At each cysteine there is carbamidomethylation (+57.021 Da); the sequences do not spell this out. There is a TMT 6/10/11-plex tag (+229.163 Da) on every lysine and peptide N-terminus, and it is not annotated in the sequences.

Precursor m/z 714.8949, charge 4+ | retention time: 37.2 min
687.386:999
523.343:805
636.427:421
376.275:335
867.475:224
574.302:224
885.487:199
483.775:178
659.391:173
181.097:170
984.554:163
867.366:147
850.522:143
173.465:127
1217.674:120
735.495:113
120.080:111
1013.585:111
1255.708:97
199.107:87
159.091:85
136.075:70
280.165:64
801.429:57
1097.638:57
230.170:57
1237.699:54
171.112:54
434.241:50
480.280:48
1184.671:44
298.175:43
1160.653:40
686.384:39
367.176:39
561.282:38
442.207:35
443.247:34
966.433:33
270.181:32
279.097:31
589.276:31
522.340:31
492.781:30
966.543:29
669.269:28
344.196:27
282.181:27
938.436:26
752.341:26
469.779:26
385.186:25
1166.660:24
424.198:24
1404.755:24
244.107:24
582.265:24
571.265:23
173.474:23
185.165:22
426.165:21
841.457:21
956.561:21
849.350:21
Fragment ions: 687.386 -> b5 | 523.343 -> y2 | 636.427 -> y3 | 376.275 -> y1 | 867.475 -> b7-H2O | 574.302 -> b4 | 885.487 -> b7 | 659.391 -> a5 | 181.097 -> int(PT-H2O) | 984.554 -> b8 | 850.522 -> y5 | 1217.674 -> y8 | 735.495 -> y4 | 120.080 -> imm F | 1013.585 -> y6 | 1255.708 -> b11 | 199.107 -> int(PT) | 159.091 -> imm W | 136.075 -> imm Y | 280.165 -> int(PTV-H2O) | 801.429 -> y11++ | 1097.638 -> b9 | 230.170 -> cleaved tag | 1237.699 -> b11-H2O | 171.112 -> int(GI) | 1184.671 -> b10 | 298.175 -> int(PTV) | 1160.653 -> y7 | 367.176 -> int(PTW-H2O) | 442.207 -> int(PTWG) | 279.097 -> int(YD) | 589.276 -> int(PTWGF) | 966.543 -> b8-H2O | 752.341 -> int(PTWGFY) | 385.186 -> int(PTW) | 1166.660 -> b10-H2O | 244.107 -> int(WG) | 426.165 -> int(FYD) | 956.561 -> a8
Top hit: GETGIPTVLSAPTWGFYDVLFK (prob. 0.99)
Modifications: only the fixed ones
Monoisotopic mass: 2855.5515 Da
Explained intensity: 83%
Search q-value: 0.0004
From protein: 2-methylcitrate dehydratase-like protein (CTHT_0013170, G0S1D1)
Location: 315-336
Organism: Chaetomium thermophilum
Order taken from the database: G1-G4, P6-T7, P12-W14

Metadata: Species: Thermochaetoides thermophila. Sample conditions: strain: CGMCC 3.17990; material: mycelium; medium: CCM medium; time: 3 days growth; temperature: 30, 50 and 55 °C mixed in one TMT set; fraction: 2. The sample was digested using trypsin. Setup: Q Exactive Plus, HCD.